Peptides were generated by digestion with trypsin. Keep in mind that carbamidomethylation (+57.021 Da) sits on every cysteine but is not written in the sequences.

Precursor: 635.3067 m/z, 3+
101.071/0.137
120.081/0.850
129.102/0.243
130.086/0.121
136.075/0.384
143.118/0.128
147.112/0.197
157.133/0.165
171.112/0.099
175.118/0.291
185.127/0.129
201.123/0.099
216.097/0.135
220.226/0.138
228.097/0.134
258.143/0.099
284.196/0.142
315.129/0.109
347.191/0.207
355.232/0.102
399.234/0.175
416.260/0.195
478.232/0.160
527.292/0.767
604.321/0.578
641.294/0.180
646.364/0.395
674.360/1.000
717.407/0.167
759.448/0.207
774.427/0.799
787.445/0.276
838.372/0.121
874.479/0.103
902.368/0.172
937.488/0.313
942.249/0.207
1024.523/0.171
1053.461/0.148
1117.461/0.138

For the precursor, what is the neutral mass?
The calculation (m/z − 1.00728) × 3 returns 1902.898 Da.

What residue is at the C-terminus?
Lysine, i.e. K.

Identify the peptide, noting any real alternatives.
RIEQFLSQNM[Oxidation]YMAEK (confident, 99%)

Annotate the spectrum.
101.071  imm(Q)
120.081  imm(F)
129.102  y1-H2O+
130.086  y1-NH3+
136.075  imm(Y)
147.112  y1+
201.123  int(LS)
216.097  int(SQ)
258.143  y2-H2O+
347.191  y3+
399.234  b3+
478.232  y4+
527.292  b4+
641.294  y5+
646.364  a5+
674.360  b5+
759.448  a6+
787.445  b6+
838.372  y7-CH4SO+
874.479  b7+
902.368  y7+
1053.461  y9-CH4SO+
1117.461  y9+

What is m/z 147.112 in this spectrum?
The m/z 147.112 peak is y1+, meaning the last residue (K), charge 1+.

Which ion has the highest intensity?
The peak at m/z 674.360 is b5+: the first 5 residues (RIEQF), charge 1+.